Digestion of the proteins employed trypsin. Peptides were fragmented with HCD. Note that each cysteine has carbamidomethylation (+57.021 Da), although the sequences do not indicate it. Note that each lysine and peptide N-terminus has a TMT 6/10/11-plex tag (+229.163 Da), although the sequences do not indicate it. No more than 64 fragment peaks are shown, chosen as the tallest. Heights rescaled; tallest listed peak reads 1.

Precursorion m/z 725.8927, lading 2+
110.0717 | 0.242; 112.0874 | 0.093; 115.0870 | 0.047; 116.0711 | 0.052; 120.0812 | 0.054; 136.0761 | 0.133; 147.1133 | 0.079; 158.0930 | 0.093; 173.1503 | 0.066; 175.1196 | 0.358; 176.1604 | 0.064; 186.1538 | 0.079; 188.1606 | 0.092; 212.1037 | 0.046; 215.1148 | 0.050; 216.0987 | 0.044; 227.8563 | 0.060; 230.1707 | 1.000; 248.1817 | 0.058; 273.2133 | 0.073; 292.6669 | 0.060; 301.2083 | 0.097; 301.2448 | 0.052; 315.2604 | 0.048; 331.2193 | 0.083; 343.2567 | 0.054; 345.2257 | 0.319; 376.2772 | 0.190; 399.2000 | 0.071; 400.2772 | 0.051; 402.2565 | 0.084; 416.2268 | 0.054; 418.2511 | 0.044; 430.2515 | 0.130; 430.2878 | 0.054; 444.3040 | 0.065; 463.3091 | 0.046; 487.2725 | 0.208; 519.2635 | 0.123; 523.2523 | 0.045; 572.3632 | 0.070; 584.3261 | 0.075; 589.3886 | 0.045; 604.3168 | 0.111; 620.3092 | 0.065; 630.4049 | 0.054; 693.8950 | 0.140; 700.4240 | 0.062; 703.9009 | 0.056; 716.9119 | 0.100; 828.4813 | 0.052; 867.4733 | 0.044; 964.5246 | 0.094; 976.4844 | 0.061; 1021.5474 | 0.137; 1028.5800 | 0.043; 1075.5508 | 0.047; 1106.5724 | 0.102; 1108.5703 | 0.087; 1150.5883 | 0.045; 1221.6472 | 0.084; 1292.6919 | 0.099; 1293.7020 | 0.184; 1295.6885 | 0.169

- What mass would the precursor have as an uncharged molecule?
  1449.771 Da, from (m/z − 1.00728) × 2.

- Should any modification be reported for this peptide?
  No, there is none to report.

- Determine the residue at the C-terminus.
  R, that is, arginine.

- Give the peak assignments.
  y1 (175.1196), y3 (345.2257), y8 (867.4733), y9 (964.5246), y10 (1021.5474), y11 (1150.5883), b1 (301.2083), b2 (430.2515), b3 (487.2725), b4 (584.3261), b9 (1106.5724), y1-NH3 (158.0930), y2-NH3 (215.1148), a1 (273.2133), a2 (402.2565), internal PPNVD (523.2523), internal PPPNVD (620.3092), imm. R-NH3 (112.0874), intact tag (230.1707)

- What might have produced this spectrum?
  AEGPPPNVDIGR (firm, 99%)

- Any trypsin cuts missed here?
  The peptide contains none.

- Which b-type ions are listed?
  b1, b2, b3, b4 and b9.

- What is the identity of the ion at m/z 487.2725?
  That's b3 at m/z 487.2725, in other words the first 3 residues (AEG), charge 1+.

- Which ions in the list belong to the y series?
  y1, y3, y8, y9, y10 and y11.